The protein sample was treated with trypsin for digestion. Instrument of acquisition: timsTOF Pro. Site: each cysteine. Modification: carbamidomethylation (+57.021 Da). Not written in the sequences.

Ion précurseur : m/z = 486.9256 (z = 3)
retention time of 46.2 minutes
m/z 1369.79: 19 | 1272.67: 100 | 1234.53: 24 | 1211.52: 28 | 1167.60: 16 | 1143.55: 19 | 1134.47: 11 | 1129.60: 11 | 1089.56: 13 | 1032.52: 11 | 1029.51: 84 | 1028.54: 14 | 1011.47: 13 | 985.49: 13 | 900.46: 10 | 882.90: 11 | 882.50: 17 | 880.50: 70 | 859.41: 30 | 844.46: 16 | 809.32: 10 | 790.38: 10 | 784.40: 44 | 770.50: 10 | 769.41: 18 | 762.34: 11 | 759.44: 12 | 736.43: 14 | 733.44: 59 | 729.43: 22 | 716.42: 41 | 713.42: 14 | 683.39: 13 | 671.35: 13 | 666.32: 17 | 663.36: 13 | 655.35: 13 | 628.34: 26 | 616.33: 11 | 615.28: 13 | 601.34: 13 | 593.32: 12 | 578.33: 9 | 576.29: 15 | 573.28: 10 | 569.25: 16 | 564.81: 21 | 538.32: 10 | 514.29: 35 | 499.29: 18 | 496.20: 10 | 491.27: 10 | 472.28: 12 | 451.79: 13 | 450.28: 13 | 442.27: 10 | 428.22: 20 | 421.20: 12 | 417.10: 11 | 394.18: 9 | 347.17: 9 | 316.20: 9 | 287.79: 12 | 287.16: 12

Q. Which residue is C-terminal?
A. K = lysine.

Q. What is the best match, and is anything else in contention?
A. SVSGTFFYRVAPK, high, 99%

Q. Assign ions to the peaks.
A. y6 at 733.44; y7 at 880.50; y8^2 at 514.29; y9^2 at 564.81; y10^2 at 593.32; y11 at 1272.67; y6-NH3 at 716.42; y11-NH3^2 at 628.34

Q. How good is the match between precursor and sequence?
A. Computed m/z 486.9295, giving -8.0 ppm error.

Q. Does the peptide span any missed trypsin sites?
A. 1, on the C-terminal side of R9.